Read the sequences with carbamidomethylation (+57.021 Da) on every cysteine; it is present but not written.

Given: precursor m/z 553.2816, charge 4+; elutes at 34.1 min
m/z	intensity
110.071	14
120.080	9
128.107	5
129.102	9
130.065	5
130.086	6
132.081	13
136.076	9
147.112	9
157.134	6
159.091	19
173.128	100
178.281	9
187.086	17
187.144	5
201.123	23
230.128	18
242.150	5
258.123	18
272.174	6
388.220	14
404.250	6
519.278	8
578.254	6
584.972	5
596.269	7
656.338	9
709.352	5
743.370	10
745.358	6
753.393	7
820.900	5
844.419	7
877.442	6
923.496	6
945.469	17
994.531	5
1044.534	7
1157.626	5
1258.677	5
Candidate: SLAWLDEHTLVTTSHDASVK - secure, 99%
Mass error: -1.9 ppm; Bond coverage: 12 of 19; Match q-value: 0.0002; Protein match: WD repeat-containing protein 1 (WDR1, O75083); Protein positions: 581-600; Taxon: Homo sapiens; Observed mass: 2209.097 Da; Termini: one end was not made by the enzyme
Fragment matches:
147.112 → y(1)
404.250 → y(4)
519.278 → y(5)
656.338 → y(6)
743.370 → y(7)
844.419 → y(8)
945.469 → y(9)
1044.534 → y(10)
1157.626 → y(11)
1258.677 → y(12)
584.972 → y(16)(3+)
201.123 → b(2)
129.102 → y(1)-H2O
130.086 → y(1)-NH3
173.128 → a(2)
230.128 → internal AW-CO
258.123 → internal AW
110.071 → Imm-H
159.091 → Imm-W

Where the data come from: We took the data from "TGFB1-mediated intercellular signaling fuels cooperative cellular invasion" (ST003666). The sample originates from Homo sapiens. Sample conditions: material: conditioned medium; strain: leader subpopulation. The peptides result from digestion with trypsin. Setup: Thermo Orbitrap Fusion Lumos Tribrid, HCD.